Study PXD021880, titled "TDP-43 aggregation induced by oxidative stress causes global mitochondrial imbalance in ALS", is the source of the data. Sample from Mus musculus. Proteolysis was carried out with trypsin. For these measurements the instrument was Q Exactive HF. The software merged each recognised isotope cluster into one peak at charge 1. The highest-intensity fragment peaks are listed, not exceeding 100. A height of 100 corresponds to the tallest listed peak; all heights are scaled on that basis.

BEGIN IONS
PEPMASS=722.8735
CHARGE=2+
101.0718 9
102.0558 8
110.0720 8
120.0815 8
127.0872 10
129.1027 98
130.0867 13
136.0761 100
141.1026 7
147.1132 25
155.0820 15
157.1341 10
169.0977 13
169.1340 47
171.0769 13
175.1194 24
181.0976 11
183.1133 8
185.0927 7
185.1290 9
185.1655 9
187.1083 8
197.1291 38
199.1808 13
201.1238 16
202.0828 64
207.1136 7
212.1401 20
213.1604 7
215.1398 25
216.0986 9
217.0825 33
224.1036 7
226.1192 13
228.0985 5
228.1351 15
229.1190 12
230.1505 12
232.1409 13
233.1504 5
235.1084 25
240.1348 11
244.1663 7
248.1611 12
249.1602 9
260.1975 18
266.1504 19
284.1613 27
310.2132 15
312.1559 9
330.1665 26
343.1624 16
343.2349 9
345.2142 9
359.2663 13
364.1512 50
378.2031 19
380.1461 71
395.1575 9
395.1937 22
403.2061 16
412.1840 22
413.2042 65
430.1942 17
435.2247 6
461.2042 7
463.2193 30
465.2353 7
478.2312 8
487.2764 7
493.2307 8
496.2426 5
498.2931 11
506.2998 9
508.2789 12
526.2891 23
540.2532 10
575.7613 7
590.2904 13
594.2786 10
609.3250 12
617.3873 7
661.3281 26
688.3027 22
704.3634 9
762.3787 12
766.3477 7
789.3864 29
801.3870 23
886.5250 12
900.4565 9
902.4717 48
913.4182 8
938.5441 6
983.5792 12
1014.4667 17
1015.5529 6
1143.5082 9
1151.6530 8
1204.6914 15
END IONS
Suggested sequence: LNDSILQATE[Carbamidomethyl]QR
Certainty: doubtful, 35%
Other possibilities: other (leaning, 65%)
Labelled peaks:
* 101.0718 = immonium Q
* 175.1194 = y1+
* 228.1351 = b2+
* 343.1624 = b3+
* 395.1937 = y6++
* 412.1840 = b4-H2O+
* 430.1942 = b4+
* 508.2789 = y8++
* 590.2904 = y4+
* 661.3281 = y5+
* 789.3864 = y6+
* 902.4717 = y7+
* 1015.5529 = y8+